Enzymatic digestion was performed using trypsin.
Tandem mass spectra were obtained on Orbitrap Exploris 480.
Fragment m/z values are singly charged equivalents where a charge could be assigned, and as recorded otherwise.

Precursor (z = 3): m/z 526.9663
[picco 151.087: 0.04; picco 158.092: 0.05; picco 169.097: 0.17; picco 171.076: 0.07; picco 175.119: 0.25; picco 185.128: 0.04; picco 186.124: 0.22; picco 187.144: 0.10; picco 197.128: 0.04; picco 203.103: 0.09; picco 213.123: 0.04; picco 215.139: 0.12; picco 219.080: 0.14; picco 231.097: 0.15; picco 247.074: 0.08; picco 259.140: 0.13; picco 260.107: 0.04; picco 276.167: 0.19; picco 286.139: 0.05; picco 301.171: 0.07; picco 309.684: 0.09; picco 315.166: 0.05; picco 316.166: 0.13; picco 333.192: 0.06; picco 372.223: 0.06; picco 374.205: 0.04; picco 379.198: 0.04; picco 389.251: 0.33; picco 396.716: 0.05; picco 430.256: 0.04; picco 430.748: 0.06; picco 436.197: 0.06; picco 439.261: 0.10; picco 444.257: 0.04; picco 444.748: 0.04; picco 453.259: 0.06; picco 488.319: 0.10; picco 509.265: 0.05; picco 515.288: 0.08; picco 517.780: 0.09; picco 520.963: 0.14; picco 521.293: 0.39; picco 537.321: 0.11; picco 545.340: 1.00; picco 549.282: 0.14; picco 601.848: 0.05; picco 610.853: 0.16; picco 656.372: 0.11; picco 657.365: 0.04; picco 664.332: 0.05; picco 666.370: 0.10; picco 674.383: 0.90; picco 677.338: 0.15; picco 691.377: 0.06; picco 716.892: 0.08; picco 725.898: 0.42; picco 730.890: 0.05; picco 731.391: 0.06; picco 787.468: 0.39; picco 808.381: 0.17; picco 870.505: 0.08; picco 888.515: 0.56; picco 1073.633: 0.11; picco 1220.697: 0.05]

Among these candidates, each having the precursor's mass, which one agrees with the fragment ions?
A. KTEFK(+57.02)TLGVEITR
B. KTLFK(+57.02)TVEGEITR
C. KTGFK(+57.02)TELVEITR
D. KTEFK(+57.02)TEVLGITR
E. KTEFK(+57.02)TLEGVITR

E
Matched b and y ion counts: 14 for A, 4 for B, 5 for C, 12 for D and 17 for E.

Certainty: 0.90
Ion assignments: 545.34: y5, 674.38: y6, 888.52: y8, 725.90: y12++, 787.47: y7, 521.29: parent-NH3+++, 389.25: y3, 175.12: y1, 186.12: y3-H2O++, 276.17: y2, 610.85: y10++, 231.10: internal TE, 520.96: parent-H2O+++, 259.14: y2-NH3, 215.14: internal TL, 537.32: y9++, 656.37: y6-H2O, 1073.63: y9, 488.32: y4, 666.37: y11-H2O++, 187.14: internal TL-CO, 517.78: b8++, 203.10: internal TE-CO, 716.89: y12-H2O++, 870.51: y8-H2O, 372.22: y3-NH3, 453.26: b7++, 691.38: b5, 333.19: internal FK(+57.02), 601.85: y10-H2O++, 396.72: b6++, 158.09: y1-NH3, 509.27: b8-NH3++, 1220.70: y10, 286.14: internal EGV, 444.75: b7-NH3++, 213.12: b2-NH3, 444.26: b7-H2O++, 197.13: internal TL-H2O